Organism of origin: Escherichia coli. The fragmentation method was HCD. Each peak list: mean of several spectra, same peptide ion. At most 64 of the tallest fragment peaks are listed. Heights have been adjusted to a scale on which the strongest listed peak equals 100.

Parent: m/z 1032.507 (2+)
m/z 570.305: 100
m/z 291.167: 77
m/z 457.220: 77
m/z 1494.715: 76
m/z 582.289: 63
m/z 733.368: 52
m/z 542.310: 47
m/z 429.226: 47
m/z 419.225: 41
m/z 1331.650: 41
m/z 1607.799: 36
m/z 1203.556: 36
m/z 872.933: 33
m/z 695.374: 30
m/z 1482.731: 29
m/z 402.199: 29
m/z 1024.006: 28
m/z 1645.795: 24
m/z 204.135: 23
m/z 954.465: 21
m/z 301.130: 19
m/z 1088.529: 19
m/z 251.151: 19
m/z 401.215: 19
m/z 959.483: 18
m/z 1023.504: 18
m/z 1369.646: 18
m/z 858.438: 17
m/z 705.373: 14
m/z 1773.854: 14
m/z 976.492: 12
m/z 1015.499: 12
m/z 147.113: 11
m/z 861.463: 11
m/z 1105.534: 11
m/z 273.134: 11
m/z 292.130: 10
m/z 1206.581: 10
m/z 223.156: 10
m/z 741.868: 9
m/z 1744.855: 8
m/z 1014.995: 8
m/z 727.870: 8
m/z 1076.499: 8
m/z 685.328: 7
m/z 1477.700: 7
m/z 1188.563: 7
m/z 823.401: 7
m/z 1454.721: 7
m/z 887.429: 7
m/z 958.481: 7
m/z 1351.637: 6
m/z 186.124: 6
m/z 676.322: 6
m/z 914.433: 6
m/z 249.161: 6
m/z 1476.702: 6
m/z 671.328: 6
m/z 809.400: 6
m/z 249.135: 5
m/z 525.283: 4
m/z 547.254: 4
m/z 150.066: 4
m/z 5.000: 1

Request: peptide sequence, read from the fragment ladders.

The precursor has m/z 1032.507 and charge 2+, which gives a neutral mass of 2062.999 Da.

Start at 19.018 (water plus a proton) and follow the y series from the C-terminus:
y1 147.113: +128.095 = K
y2 204.135: +57.022 = G
y3 291.167: +87.032 = S
y4 419.225: +128.058 = Q
y5 582.289: +163.064 = Y
y6 695.374: +113.085 = L/I
y7 858.438: +163.064 = Y
y8 959.483: +101.045 = T
y9 1088.529: +129.046 = E
y10 1203.556: +115.027 = D
y11 1331.650: +128.094 = K
y12 1494.715: +163.065 = Y
y13 1607.799: +113.084 = L/I
y14 1744.855: +137.056 = H
Remaining mass between the last y ion and MH+: 319.15 = tentatively R + Y, order unknown

We read the b series from the N-terminus, starting from a proton (1.007):
b(n) 457.220: +456.213 = an unresolved gap
b(n) 570.305: +113.085 = L/I
b(n) 733.368: +163.063 = Y
b(n) 861.463: +128.095 = K
b(n) 976.492: +115.029 = D
b(n) 1105.534: +129.042 = E
b(n) 1206.581: +101.047 = T
b(n) 1369.646: +163.065 = Y
b(n) 1482.731: +113.085 = L/I
b(n) 1645.795: +163.064 = Y
b(n) 1773.854: +128.059 = Q
Between the last b ion and the whole peptide (MH+ - H2O): 272.14 = an unresolved gap

Combined: (319.15 Da)HLYKDETYLYQSGK. These steps give only the mass of each gap. Each L may be isoleucine.

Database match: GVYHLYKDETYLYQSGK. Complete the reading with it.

GVY weighs 319.153, for the gap of 319.15.
Peptide mass: 2063.000 Da (calculated).

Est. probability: 0.99
Fragment ions: y1 at 147.113, y2-H2O at 186.124, y2 at 204.135, internal-HL-CO at 223.156, internal-HL at 251.151, internal-YH-CO at 273.134, y3 at 291.167, internal-YQ at 292.130, internal-YH at 301.130, y4-H2O at 401.215, y4-NH3 at 402.199, y4 at 419.225, a4 at 429.226, b4 at 457.220, a5 at 542.310, b5 at 570.305, y5 at 582.289, b11-H2O^2 at 676.322, b11^2 at 685.328, y6 at 695.374, a6 at 705.373, b6 at 733.368, b12^2 at 741.868, b13^2 at 823.401, y7 at 858.438, b7 at 861.463, y14^2 at 872.933, b14^2 at 887.429, y15^2 at 954.465, b8-H2O at 958.481, y8 at 959.483, b8 at 976.492, p-H2O^2 at 1023.504, p-H2O^2 isotope at 1024.006, y9 at 1088.529, b9 at 1105.534, b10-H2O at 1188.563, y10 at 1203.556, b10 at 1206.581, y11 at 1331.650, b11-H2O at 1351.637, b11 at 1369.646, a12 at 1454.721, y12-H2O at 1476.702, y12-NH3 at 1477.700, b12 at 1482.731, y12 at 1494.715, y13 at 1607.799, b13 at 1645.795, y14 at 1744.855, b14 at 1773.854